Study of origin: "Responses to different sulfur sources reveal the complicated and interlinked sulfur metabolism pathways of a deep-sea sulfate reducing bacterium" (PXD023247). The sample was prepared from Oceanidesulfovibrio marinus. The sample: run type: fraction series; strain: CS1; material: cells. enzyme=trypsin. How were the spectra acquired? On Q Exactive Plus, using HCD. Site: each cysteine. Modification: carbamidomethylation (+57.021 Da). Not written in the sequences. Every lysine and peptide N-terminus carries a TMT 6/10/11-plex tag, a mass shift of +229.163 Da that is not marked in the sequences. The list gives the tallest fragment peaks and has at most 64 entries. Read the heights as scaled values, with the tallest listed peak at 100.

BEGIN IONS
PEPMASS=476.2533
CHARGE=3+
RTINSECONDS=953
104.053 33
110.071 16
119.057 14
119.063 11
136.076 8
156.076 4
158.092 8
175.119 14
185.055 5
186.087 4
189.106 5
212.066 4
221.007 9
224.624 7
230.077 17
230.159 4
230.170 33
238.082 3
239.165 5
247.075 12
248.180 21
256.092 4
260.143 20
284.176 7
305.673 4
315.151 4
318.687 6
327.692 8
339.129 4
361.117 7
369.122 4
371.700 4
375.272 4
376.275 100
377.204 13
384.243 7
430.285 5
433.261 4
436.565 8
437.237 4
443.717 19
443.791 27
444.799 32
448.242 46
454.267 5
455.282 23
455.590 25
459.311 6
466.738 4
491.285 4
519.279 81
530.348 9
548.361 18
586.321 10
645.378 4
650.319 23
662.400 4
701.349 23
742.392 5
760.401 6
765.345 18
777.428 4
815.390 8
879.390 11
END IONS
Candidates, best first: {"M[Oxidation]AAMDNATK": 0.99}
Chemical formula: C53[13C]8H105N13[15N]2O19S2
Calculated monoisotopic mass: 1425.7362 Da
Mass error: +1.3 ppm
Backbone bonds with an ion: 8 of 8
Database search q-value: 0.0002
From protein: ATP synthase gamma chain (atpG, A0A6P1ZK43)
Position in protein: 250-258
Species: Oceanidesulfovibrio marinus
Residues the ladder does not order: none
Identified fragments: 104.053 -> imm M; 158.092 -> int. NA-CO; 186.087 -> int. NA; 230.077 -> int. DN; 230.159 -> y(2)-H2O 2+; 230.170 -> tag ion; 239.165 -> y(2) 2+; 247.075 -> int. MD; 361.117 -> int. MDN; 376.275 -> y(1); 377.204 -> b(1); 384.243 -> b(2)-CH4SO; 448.242 -> b(2); 455.282 -> b(3)-CH4SO; 459.311 -> y(2)-H2O; 491.285 -> a(3); 519.279 -> b(3); 530.348 -> y(3)-H2O; 548.361 -> y(3); 586.321 -> b(4)-CH4SO; 645.378 -> y(4)-NH3; 650.319 -> b(4); 662.400 -> y(4); 701.349 -> b(5)-CH4SO; 760.401 -> y(5)-NH3; 765.345 -> b(5); 777.428 -> y(5); 815.390 -> b(6)-CH4SO; 879.390 -> b(6)